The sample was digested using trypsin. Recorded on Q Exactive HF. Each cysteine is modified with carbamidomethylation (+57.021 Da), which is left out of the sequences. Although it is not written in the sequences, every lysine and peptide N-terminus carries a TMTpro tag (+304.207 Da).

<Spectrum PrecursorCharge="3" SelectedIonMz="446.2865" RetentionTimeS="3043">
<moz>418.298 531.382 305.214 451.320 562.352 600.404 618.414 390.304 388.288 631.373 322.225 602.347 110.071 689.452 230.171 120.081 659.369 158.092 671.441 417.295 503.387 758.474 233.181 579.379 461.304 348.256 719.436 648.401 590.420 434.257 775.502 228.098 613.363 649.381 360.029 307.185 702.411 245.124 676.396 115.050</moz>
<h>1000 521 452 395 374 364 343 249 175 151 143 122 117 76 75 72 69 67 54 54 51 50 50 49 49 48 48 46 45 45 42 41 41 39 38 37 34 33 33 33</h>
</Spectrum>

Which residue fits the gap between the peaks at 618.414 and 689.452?
The distance between the peaks is 71.038, which fits the residue mass of alanine (A), 71.037.

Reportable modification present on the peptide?
Yes. The peptide carries the following: dehydration on S5.

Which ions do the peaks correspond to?
b1 (418.298); b2 (531.382); cleaved tag (305.214); y1 (451.320); y2-NH3 (562.352); b3-H2O (600.404); b3 (618.414); a1 (390.304); y3-NH3 (631.373); b4 (689.452); b4-H2O (671.441); a2 (503.387); b5 (758.474); y2 (579.379); y4 (719.436); y3 (648.401); a3 (590.420); internal SAS[Dehydrated] (228.098); y4-NH3 (702.411)

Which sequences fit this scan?
LLSAS[Dehydrated]QK (confidence 0.90)